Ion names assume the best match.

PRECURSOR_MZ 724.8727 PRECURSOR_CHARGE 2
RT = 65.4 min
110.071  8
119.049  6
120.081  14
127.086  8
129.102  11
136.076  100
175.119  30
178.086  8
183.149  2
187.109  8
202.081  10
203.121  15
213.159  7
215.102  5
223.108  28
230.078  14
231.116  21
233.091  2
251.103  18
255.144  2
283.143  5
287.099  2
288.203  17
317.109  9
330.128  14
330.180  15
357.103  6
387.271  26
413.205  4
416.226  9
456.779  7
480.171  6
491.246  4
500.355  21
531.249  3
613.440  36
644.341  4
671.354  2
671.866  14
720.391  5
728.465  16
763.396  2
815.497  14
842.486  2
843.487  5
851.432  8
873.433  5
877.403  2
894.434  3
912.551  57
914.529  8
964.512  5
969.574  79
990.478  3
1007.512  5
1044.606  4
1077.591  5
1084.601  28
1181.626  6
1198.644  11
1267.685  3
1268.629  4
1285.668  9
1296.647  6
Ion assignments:
175.12 → y1
288.20 → y2
387.27 → y3
500.36 → y4
613.44 → y5
728.47 → y6
815.50 → y7
912.55 → y8
456.78 → y8(2+)
969.57 → y9
1084.60 → y10
1198.64 → y11
1285.67 → y12
251.10 → b2
480.17 → b4
1181.63 → y11-NH3
233.09 → b2-H2O
223.11 → a2
202.08 → int(SN)
213.16 → int(IV)
230.08 → int(ND)
287.10 → int(NDG)
317.11 → int(SND)
413.21 → int(PSDL)
136.08 → Y immonium
First choice: YSNDGPSDLIVLR [high]
Chemical formula: C63H101N17O22 | Mass error: +0.1 ppm | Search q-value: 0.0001 | Order not fixed by the main ion series: none

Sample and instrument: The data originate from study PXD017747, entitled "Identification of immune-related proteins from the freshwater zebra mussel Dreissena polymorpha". Species sampled: Dreissena polymorpha. The enzyme used for digestion was trypsin. The spectra were recorded on Q Exactive HF.